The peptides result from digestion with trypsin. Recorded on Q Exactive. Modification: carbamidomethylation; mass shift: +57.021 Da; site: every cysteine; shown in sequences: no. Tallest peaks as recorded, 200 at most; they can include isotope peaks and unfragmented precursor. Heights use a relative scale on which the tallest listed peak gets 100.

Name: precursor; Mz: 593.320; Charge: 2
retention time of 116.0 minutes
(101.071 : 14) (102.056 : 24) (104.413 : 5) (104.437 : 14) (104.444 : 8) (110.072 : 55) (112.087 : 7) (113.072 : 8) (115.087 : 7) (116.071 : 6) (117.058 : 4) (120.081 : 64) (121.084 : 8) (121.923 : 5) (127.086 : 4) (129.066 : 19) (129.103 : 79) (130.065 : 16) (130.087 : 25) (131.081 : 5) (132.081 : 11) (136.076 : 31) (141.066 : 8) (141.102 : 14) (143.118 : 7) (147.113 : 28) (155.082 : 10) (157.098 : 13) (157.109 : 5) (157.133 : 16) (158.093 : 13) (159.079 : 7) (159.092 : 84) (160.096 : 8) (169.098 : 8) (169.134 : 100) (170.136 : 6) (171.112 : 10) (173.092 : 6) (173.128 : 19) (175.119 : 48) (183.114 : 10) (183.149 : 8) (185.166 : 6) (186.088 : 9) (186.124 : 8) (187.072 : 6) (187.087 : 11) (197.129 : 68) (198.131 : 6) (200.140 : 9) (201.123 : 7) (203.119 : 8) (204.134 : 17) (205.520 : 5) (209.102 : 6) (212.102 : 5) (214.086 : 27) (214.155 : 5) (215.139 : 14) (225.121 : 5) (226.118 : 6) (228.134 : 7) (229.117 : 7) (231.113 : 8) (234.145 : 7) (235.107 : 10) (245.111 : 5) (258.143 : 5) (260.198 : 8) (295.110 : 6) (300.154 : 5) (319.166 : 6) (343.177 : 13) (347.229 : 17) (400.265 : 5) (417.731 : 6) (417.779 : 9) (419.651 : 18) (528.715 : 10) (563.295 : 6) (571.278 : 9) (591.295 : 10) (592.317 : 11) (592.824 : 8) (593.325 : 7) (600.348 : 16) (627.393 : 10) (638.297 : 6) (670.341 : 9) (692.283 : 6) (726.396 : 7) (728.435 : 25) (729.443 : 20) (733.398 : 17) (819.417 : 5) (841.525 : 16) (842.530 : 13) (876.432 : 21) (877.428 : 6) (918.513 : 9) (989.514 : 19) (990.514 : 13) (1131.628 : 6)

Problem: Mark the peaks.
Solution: 102.056: E immonium, 129.103: y_1-H2O, 130.087: y_1-NH3, 147.113: y_1, 169.134: a_2, 170.136: a_2 iso1, 197.129: b_2, 198.131: b_2 iso1, 260.198: y_2, 300.154: internal-IGE, 347.229: y_3, 591.295: y_5, 593.325: p²⁺, 819.417: y_7, 876.432: y_8, 877.428: y_8 iso1, 989.514: y_9, 990.514: y_9 iso1

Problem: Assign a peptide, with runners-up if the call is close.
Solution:
* PVIGEVDESIK, probability 99%

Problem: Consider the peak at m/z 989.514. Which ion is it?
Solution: The signal at m/z 989.514 corresponds to y_9, namely the last 9 residues (IGEVDESIK), charge 1+.

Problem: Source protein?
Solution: oxoglutarate dehydrogenase (succinyl-transferring) (sucA, A0ABR4RIU2), residues 815 to 825.

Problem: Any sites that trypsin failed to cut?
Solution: Missed cleavages: none.